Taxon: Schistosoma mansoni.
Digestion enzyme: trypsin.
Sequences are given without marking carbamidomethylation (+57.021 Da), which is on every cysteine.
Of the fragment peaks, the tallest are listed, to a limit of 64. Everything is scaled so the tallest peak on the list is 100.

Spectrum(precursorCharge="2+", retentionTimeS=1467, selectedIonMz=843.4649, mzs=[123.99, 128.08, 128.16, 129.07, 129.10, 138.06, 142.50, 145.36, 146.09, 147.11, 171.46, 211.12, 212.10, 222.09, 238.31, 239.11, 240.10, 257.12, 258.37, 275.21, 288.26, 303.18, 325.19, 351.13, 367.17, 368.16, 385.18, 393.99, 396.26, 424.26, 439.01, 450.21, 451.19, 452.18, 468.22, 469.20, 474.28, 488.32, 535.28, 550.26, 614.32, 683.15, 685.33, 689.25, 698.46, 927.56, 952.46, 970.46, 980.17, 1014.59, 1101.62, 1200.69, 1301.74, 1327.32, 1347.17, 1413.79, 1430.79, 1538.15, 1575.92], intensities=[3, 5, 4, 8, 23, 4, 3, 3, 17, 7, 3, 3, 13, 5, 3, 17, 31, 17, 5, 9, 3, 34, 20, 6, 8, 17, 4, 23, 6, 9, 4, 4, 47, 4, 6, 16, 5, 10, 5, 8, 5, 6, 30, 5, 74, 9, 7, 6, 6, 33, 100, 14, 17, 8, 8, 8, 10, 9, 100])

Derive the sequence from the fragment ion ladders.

A precursor at m/z 843.4649 with charge 2+ means a neutral mass of 1684.915 Da.

Reading the y ions from the C-terminus, with water plus a proton (19.018) as the start:
y1 147.11: +128.09 = K
y2 275.21: +128.10 = K
y4 488.32: +213.11 = a gap consistent with G + R, or N + V
y6 698.46: +210.14 = a gap consistent with L/I + P
y8 927.56: +229.10 = a gap consistent with Q + T
y9 1014.59: +87.03 = S
y10 1101.62: +87.03 = S
y11 1200.69: +99.07 = V
y12 1301.74: +101.05 = T
Gap between the last y ion and the whole peptide (MH+): 384.18 = a gap that this step does not resolve

b-ion series, N-terminus onward, starting at 1.007 (a proton):
b2 257.12: +256.11 = tentatively Q + Q
b3 385.18: +128.06 = Q

These singly charged ions give only part of the sequence: <gap 256.11>QTVSS<gap 229.10><gap 210.14><gap 213.11>KK.

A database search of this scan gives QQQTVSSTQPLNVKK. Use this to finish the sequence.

256.11 = QQ (calculated 256.117)
229.10 = TQ (calculated 229.106)
210.14 = PL (calculated 210.137)
213.11 = NV (calculated 213.111)
The peptide's calculated mass is 1684.911 Da.

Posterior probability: 99%
Fragment assignments:
m/z 1101.62: y10
m/z 698.46: y6
m/z 1014.59: y9
m/z 240.10: b2-NH3
m/z 129.10: y1-H2O
m/z 325.19: internal PLN
m/z 1301.74: y12
m/z 368.16: b3-NH3
m/z 257.12: b2
m/z 239.11: b2-H2O
m/z 469.20: b4-NH3
m/z 1200.69: y11
m/z 488.32: y4
m/z 275.21: y2
m/z 424.26: internal PLNV
m/z 927.56: y8
m/z 367.17: b3-H2O
m/z 147.11: y1
m/z 468.22: b4-H2O
m/z 970.46: b9-H2O
m/z 385.18: b3